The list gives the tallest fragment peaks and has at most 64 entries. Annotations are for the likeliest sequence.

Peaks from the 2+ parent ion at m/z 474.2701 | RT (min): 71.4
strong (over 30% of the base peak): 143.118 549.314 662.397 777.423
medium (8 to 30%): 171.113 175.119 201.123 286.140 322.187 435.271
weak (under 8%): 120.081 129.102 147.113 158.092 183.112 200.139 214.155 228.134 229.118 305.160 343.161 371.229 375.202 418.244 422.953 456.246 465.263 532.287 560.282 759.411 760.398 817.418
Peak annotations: 175.119 -> y1, 322.187 -> y2, 435.271 -> y3, 549.314 -> y4, 662.397 -> y5, 777.423 -> y6, 171.113 -> b2, 286.140 -> b3, 158.092 -> y1-NH3, 305.160 -> y2-NH3, 418.244 -> y3-NH3, 532.287 -> y4-NH3, 759.411 -> y6-H2O, 760.398 -> y6-NH3, 143.118 -> a2, 465.263 -> prec-H2O 2+, 200.139 -> internal IN-CO, 201.123 -> internal LD-CO, 228.134 -> internal IN, 229.118 -> internal LD, 343.161 -> internal DIN, 375.202 -> internal NLF, 456.246 -> internal LDIN, 120.081 -> imm(F)
Best candidate: GLDINLFR
Conf.: 99%
Modified residues: none | Calculated mass: 946.5236 Da | Error: +2.1 ppm | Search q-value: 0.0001 | Taxon: Entamoeba histolytica

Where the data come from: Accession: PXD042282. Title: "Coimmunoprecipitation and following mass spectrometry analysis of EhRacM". The sample analysed here came from Entamoeba histolytica HM-1:IMSS. Sample conditions: strain: HM-1:IMSS; material: trophozoites; genotype: HA-EhRacM overexpression; treatment: DSP crosslinking; medium: BIS medium; extract: anti-HA co-immunoprecipitation eluate. For digestion, trypsin was used. Which instrument? Orbitrap Fusion Lumos.